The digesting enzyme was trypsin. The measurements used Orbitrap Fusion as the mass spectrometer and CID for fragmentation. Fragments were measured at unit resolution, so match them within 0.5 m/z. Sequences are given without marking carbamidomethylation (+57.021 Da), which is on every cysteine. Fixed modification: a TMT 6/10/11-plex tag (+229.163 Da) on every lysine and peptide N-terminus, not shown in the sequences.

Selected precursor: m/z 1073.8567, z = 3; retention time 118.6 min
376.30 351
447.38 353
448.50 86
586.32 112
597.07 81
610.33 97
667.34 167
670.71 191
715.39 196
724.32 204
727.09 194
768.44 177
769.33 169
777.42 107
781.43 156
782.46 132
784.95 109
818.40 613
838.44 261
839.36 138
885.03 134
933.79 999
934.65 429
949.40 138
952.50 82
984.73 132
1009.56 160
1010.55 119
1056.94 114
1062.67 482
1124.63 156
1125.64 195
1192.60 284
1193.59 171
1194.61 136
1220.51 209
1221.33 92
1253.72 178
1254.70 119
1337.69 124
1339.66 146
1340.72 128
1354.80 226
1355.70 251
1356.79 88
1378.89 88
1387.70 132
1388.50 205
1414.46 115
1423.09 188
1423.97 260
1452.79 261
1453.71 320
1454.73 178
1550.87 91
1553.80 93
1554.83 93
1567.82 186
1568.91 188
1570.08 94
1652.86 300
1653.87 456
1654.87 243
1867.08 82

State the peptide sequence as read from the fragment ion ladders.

The neutral mass calculated from the precursor m/z 1073.8567 and charge 3+ is 3218.548 Da.

From a start of water plus a proton (19.018), the y ions read from the C-terminal end:
y1 376.30: +357.28 = K(+229.16)
y2 447.38: +71.08 = A
y3 610.33: +162.95 = Y
y4 667.34: +57.01 = G
y5 724.32: +56.98 = G
y6 781.43: +57.11 = G
y7 838.44: +57.01 = G
y8 952.50: +114.06 = N
y9 1009.56: +57.06 = G
y10 1124.63: +115.07 = D
y11 1253.72: +129.09 = E
y12 1354.80: +101.08 = T
y13 1453.71: +98.91 = V
y14 1567.82: +114.11 = N
The gap from the last y ion to the whole peptide (MH+) is 1651.74, which corresponds to residues not identified by this step

b series, N-terminal end first, starting from the mass of a proton (1.007):
b ion 586.32: +585.31 = residues not identified by this step
b ion 715.39: +129.07 = E
b ion 949.40: +234.01 = a gap that could be A + Y, or F + S, or H + P, or M(+15.99) + S
b ion 1192.60: +243.20 = a gap that could be D + Q, or E + N, or G + W, or R + S
b ion 1339.66: +147.06 = F
b ion 1452.79: +113.13 = L/I
b ion 1553.80: +101.01 = T
b ion 1652.86: +99.06 = V

The steps fix (585.31 Da)E(234.01 Da)(243.20 Da)FLTVNVTEDGNGGGGYAK, where a mass stands for residues that they leave open. I and L are not distinguished.

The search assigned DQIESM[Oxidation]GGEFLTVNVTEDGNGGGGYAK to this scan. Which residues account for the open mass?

585.31 Da is [TMT6plex]-DQI, whose residues add up to 585.333.
234.01 Da is SM[Oxidation], whose residues add up to 234.067.
243.20 Da is GGE, whose residues add up to 243.086.
Total: 3218.544 Da calculated, 3218.548 Da from the precursor.

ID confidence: 99%
Annotated peaks: b15++ = 933.79 | y2 = 447.38 | y1 = 376.30 | y13 = 1453.71 | b13 = 1652.86 | b9 = 1192.60 | y7 = 838.44 | b11 = 1452.79 | y12 = 1354.80 | b21++ = 1220.51 | y5 = 724.32 | b4 = 715.39 | b19-H2O++ = 1125.64 | b26++ = 1423.09 | y14 isotope = 1568.91 | y14 = 1567.82 | y13 isotope = 1454.73 | y11 = 1253.72 | b9 isotope = 1193.59 | y4 = 667.34 | y9 = 1009.56 | y10 = 1124.63 | y6 = 781.43 | b10 = 1339.66 | y7 isotope = 839.36 | b6 = 949.40 | b10 isotope = 1340.72 | y12-NH3 = 1337.69 | y11 isotope = 1254.70 | y9 isotope = 1010.55 | b3 = 586.32 | b12++ = 777.42 | y3 = 610.33 | b12 isotope = 1554.83 | b12 = 1553.80 | y2 isotope = 448.50 | y8 = 952.50